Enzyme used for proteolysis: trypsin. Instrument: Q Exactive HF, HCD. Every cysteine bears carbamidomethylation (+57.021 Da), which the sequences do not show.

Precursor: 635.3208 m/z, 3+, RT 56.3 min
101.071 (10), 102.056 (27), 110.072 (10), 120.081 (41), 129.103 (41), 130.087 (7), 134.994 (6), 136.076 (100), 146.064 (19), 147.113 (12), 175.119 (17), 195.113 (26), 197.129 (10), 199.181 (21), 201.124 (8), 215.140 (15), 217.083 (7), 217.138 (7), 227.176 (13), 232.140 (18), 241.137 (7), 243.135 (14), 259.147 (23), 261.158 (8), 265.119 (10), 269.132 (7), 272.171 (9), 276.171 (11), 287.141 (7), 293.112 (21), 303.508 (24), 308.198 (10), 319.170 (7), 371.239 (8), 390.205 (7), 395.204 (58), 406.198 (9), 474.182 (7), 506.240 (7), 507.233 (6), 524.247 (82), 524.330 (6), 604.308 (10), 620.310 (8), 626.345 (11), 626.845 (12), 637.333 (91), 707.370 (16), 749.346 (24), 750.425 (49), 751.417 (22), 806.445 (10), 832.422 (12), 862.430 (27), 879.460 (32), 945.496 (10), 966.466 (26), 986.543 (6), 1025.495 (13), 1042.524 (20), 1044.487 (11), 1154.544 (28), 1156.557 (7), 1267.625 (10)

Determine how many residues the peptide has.
The peptide is 15 residues long.

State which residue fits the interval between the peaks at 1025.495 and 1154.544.
Measured gap 129.049 versus residue mass 129.043: a match to glutamate (E).

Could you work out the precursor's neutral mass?
That works out to 1902.941 Da: (m/z − 1.00728) × 3.

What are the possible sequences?
FKSEQELYELLEYGR - almost certain, 99%

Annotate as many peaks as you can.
[(136.076, "imm. Y"), (637.333, "y_5"), (524.247, "y_4"), (395.204, "y_3"), (120.081, "imm. F"), (879.460, "y_7"), (1154.544, "b_9"), (102.056, "imm. E"), (862.430, "b_7"), (749.346, "b_6"), (259.147, "b_2-NH3"), (199.181, "internal-LL-CO"), (293.112, "internal-YE"), (1042.524, "y_8"), (232.140, "y_2"), (175.119, "y_1"), (215.140, "internal-EL-CO"), (243.135, "internal-EL"), (1025.495, "b_8"), (227.176, "internal-LL"), (276.171, "b_2"), (1267.625, "b_10"), (265.119, "internal-YE-CO"), (101.071, "imm. Q"), (406.198, "internal-ELY"), (620.310, "b_5"), (474.182, "internal-SEQE"), (506.240, "y_4-H2O"), (319.170, "y_5++"), (217.083, "internal-SE")]

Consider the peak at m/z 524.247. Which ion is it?
It is y_4 at m/z 524.247: the last 4 residues (EYGR), charge 1+.